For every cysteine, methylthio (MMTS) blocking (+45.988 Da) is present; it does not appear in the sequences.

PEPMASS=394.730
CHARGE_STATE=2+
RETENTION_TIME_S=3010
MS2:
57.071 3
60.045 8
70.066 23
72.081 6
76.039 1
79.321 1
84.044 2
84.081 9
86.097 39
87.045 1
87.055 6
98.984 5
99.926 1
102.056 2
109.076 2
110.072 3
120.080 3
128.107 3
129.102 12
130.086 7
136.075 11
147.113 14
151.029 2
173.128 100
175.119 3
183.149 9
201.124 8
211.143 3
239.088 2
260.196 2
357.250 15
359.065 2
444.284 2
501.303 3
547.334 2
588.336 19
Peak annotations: y1+ = 147.11 | y2+ = 260.20 | y3+ = 357.25 | y4+ = 444.28 | y5+ = 501.30 | y6+ = 588.34 | b2+ = 201.12 | y1-H2O+ = 129.10 | y1-NH3+ = 130.09 | a1+ = 60.05 | a2+ = 173.13 | int(PL-CO) = 183.15 | int(PL) = 211.14 | immonium P = 70.07 | immonium K-NH3 = 84.08 | immonium L/I = 86.10
Sequence: SLSGSPLK (99%)
Modified residues: none | Molecular formula: C34H61N9O12 | Explained intensity: 81% | Protein: Tyrosine-protein kinase BAZ1B (BAZ1B, Q9UIG0) | Species: Homo sapiens | Measured neutral mass: 787.445 Da | Order taken from the database: S1-L2

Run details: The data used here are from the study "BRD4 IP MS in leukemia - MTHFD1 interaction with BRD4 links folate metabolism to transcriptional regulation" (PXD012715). Sample from Homo sapiens. Sample conditions: strain: MV4-11; material: nuclear extract of leukemia cells; treatment: anti-BRD4 pull-down; extract: BRD4 immunopurification, on-bead digest. Digestion protease: trypsin. Instrument and fragmentation method: Q Exactive, HCD.